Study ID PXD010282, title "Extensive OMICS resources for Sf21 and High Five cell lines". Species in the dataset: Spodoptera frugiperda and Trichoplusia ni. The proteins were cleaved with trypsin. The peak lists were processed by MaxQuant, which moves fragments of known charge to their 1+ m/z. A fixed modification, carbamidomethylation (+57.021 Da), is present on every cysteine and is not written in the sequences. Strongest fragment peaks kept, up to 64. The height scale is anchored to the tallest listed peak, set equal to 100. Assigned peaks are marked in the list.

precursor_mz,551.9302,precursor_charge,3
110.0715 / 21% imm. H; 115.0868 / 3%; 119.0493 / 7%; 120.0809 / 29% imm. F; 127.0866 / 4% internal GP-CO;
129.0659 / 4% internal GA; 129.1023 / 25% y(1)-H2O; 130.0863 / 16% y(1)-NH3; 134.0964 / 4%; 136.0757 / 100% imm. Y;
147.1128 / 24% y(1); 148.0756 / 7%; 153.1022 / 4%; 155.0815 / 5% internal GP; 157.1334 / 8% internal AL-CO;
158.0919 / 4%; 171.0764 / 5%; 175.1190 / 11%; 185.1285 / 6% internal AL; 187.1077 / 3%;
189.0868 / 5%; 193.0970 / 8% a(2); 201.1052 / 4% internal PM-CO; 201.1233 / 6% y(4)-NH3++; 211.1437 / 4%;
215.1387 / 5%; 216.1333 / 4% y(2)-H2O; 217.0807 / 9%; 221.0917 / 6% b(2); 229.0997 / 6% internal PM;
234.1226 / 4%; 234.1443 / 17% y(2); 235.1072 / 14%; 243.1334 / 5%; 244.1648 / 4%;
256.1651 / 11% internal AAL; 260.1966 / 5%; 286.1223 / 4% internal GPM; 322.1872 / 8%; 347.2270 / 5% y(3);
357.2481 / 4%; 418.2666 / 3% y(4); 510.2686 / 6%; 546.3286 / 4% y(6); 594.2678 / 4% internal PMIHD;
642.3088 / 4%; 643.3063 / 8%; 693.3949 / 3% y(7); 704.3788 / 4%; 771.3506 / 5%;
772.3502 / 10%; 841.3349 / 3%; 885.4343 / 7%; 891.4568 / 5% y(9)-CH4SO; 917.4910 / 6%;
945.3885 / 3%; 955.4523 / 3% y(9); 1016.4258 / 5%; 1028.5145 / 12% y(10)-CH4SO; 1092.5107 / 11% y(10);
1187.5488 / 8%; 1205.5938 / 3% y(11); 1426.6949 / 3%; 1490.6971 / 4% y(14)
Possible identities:
#1 YGPMIHDM(ox)FGAALSK	0.99
Mods: oxidation on M8
Calculated mass: 1652.7691 Da
Mass error: -0.2 ppm
Matched intensity: 66%
Backbone bonds with an ion: 11 of 14
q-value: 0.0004
Source protein: Uncharacterized protein LOC118274608 (LOC118274608, A0A9R0EPW5)
Location: 1034-1048
Taxon: Spodoptera frugiperda
Order not shown by the fragments: P3-M4, D7-M8, G10-A11